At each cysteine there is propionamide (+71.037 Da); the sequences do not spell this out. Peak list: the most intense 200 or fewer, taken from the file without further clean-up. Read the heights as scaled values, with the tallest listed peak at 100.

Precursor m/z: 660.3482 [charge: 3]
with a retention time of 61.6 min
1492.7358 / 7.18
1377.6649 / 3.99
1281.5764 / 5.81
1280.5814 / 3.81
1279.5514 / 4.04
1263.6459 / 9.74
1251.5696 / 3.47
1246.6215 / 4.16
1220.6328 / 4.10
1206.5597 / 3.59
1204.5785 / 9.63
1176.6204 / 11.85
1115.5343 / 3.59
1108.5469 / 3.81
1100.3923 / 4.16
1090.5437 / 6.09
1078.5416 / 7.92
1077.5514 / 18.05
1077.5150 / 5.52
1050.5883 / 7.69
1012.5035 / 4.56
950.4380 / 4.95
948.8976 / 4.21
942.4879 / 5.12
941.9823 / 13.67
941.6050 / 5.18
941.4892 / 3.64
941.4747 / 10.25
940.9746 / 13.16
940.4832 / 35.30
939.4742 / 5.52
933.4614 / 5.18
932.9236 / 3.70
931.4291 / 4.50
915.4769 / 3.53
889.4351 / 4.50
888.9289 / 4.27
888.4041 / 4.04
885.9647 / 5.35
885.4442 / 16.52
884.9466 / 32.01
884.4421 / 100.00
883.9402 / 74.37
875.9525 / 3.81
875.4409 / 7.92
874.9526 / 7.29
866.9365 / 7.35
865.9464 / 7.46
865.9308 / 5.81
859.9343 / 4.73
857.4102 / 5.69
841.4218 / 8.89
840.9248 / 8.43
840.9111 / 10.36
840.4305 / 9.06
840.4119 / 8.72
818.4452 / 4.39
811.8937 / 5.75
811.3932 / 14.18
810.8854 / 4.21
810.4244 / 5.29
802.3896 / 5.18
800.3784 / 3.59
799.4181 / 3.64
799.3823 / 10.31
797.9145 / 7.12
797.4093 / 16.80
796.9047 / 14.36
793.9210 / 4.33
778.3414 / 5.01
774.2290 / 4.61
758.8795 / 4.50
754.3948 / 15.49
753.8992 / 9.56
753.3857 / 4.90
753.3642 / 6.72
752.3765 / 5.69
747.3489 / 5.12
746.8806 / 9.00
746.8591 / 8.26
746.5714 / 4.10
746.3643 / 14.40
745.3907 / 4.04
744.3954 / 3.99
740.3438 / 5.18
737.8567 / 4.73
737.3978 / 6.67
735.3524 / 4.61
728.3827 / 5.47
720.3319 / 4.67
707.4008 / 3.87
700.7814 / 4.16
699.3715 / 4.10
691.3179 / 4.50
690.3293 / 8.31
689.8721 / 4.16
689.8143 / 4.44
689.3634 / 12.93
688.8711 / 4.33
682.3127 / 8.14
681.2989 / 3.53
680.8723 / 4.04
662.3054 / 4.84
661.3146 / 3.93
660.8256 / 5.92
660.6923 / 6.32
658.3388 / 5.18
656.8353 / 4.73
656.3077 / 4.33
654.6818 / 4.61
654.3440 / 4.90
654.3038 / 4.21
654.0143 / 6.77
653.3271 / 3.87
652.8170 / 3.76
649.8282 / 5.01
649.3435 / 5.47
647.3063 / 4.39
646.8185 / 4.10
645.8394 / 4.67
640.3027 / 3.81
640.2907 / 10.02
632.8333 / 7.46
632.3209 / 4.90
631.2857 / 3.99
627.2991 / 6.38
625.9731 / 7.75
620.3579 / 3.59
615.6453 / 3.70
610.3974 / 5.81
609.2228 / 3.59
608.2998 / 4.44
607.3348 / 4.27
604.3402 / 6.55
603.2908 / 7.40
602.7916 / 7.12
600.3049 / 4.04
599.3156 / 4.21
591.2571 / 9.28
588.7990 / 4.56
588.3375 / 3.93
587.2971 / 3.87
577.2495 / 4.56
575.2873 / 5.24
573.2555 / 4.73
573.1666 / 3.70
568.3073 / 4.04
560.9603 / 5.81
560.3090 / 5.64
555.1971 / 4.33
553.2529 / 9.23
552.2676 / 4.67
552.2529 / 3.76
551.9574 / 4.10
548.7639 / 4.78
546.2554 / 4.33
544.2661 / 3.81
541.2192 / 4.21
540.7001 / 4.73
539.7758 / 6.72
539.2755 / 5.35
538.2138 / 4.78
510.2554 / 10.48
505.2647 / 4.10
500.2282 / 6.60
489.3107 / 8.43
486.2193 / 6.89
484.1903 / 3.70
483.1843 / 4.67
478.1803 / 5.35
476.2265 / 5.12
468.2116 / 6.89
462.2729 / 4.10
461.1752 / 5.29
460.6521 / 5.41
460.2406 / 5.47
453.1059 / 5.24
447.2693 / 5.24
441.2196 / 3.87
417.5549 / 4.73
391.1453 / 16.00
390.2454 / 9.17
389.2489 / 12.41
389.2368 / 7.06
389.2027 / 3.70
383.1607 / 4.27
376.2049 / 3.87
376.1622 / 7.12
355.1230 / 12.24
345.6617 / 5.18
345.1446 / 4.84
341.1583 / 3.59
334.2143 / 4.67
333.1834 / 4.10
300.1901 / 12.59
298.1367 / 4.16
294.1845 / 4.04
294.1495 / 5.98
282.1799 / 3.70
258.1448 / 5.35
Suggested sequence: VLSSSEISVHWEHVLEK (99%)
Elemental formula: C89H139N23O28; Calculated mass: 1978.0160 Da; Matched intensity: 35%; Bond coverage: 11 of 16; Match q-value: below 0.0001; From protein: Contactin-1 (CNTN1, Q12860); Location: 819-835; Organism: Homo sapiens; Observed mass: 1978.023 Da; Residues the ladder does not order: V1-L2, S5-E6, E12-H13, L15-K17
Peak labels: 258.1448 y2-H2O+, 282.1799 b3-H2O+, 300.1901 b3+, 389.2368 y3+, 391.1453 int SSSE, 539.2755 y8++, 539.7758 y8++ isotope, 552.2529 int VHWE, 588.7990 y9++, 603.2908 b6+, 632.3209 y10++, 688.8711 y11++, 744.3954 y12-H2O++, 746.3643 b13++, 746.8591 b13++ isotope, 754.3948 y6+, 796.9047 y13++, 797.4093 y13++ isotope, 797.9145 y13++ 2nd isotope, 840.4305 y14++, 840.9248 y14++ isotope, 841.4218 y14++ 2nd isotope, 875.4409 y15-NH3++, 883.9402 y15++, 884.4421 y15++ isotope, 884.9466 y15++ 2nd isotope, 885.4442 y15++ 3rd isotope, 940.4832 y7+, 941.4892 y7+ isotope, 1077.5514 y8+, 1176.6204 y9+, 1246.6215 y10-NH3+, 1263.6459 y10+

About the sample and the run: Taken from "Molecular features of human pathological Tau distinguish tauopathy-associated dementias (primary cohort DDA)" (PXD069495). Source species: Homo sapiens. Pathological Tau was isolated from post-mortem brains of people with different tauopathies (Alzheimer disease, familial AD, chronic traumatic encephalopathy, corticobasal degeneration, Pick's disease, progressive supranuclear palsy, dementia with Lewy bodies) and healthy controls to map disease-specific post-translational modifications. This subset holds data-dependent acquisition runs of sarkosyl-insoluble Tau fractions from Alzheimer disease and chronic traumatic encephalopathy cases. Digestion was done with trypsin. The spectra were recorded on timsTOF Pro.